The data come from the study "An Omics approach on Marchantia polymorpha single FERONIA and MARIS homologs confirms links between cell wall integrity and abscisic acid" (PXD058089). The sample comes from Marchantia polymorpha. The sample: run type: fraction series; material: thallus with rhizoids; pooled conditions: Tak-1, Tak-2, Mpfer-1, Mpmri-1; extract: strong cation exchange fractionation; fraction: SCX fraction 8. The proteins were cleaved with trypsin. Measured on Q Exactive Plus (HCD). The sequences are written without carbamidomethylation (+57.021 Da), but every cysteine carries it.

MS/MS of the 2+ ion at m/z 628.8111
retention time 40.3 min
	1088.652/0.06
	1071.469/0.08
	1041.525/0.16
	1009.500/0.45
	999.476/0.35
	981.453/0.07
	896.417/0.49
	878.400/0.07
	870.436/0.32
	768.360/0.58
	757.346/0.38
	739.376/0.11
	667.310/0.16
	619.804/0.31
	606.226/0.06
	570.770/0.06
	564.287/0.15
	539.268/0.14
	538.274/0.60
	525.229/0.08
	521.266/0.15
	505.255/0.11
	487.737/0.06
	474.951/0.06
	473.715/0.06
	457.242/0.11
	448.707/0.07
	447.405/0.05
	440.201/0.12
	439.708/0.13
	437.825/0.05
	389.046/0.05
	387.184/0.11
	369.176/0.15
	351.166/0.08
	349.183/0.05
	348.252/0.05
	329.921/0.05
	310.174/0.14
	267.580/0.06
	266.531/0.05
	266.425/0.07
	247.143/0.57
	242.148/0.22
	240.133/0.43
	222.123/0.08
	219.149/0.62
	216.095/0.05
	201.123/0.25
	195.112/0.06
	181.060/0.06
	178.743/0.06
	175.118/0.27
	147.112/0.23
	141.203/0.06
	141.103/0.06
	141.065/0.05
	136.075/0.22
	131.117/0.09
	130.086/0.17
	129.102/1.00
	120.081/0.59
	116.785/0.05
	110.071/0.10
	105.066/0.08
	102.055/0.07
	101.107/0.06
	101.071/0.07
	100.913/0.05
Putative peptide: EKELGNEFYK
Confidence in the match: firm
Competing matches: -
Elemental formula: C57H85N13O19 | Precursor error: -0.7 ppm | Matched intensity: 40% | Cleavages seen: 7 of 9 | Protein match: STI1 domain-containing protein (AXG93_2953s1090, A0A176WLB3) | Organism: Marchantia polymorpha | Neutral mass: 1255.608 Da
Fragment annotation: 101.11 imm(K), 102.06 a1+, 120.08 imm(F), 129.10 y1-H2O+, 130.09 y1-NH3+, 136.08 imm(Y), 147.11 y1+, 240.13 b2-H2O+, 310.17 y2+, 369.18 b3-H2O+, 387.18 b3+, 457.24 y3+, 564.29 y9++, 619.80 precursor-H2O++, 757.35 y6+, 870.44 y7+, 981.45 y8-H2O+, 999.48 y8+
Looks chimeric with: FVIQTEPHER, charge 2, m/z 628.33; its peaks: 175.12 y1+, 247.14 b2+, 538.27 y4+, 667.31 y5+, 768.36 y6+, 896.42 y7+, 1009.50 y8+